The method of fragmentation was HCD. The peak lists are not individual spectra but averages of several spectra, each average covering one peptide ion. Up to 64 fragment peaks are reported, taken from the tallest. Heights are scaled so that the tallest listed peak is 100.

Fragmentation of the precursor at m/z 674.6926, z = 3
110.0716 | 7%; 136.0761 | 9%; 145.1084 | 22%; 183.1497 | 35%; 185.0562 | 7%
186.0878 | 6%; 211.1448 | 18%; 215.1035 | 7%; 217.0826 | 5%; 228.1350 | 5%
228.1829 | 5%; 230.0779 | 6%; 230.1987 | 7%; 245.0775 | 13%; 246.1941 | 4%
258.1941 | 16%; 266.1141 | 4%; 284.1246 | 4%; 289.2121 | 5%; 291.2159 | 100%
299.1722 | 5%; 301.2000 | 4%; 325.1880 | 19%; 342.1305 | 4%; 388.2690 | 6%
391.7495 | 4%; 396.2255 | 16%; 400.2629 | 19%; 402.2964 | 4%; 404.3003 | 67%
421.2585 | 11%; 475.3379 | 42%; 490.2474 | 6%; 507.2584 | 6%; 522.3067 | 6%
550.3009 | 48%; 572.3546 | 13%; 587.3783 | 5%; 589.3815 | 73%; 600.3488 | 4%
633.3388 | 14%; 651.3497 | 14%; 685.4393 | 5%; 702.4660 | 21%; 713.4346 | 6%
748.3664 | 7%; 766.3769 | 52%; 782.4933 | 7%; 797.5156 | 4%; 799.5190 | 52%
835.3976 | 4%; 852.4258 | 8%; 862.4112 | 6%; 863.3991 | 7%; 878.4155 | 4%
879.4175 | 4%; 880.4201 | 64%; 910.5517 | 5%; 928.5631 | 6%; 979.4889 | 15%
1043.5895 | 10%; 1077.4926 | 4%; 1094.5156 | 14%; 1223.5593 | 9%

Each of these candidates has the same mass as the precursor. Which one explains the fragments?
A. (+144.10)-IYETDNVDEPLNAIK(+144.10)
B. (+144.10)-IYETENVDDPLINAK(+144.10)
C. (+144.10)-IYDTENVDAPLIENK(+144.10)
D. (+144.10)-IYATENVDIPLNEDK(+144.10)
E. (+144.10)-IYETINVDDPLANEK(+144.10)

The answer is A, (+144.10)-IYETDNVDEPLNAIK(+144.10).

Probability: 0.99
Fragment annotation:
136.0761	imm Y
145.1084	tag ion
183.1497	int PL-CO
186.0878	int NA
211.1448	int PL
215.1035	int VD
217.0826	int TD
228.1350	int LN
230.0779	int DN
230.1987	a1
245.0775	int DE
258.1941	b1
291.2159	y1
299.1722	int LNA
325.1880	int PLN
342.1305	int DEP
391.7495	y6-NH3++
396.2255	int PLNA
400.2629	y6++
404.3003	y2
421.2585	b2
475.3379	y3
550.3009	b3
572.3546	y4-NH3
589.3815	y4
633.3388	b4-H2O
651.3497	b4
685.4393	y5-NH3
702.4660	y5
748.3664	b5-H2O
766.3769	b5
782.4933	y6-NH3
799.5190	y6
852.4258	a6
862.4112	b6-H2O
863.3991	b6-NH3
880.4201	b6
910.5517	y7-H2O
928.5631	y7
979.4889	b7
1043.5895	y8
1077.4926	b8-NH3
1094.5156	b8
1223.5593	b9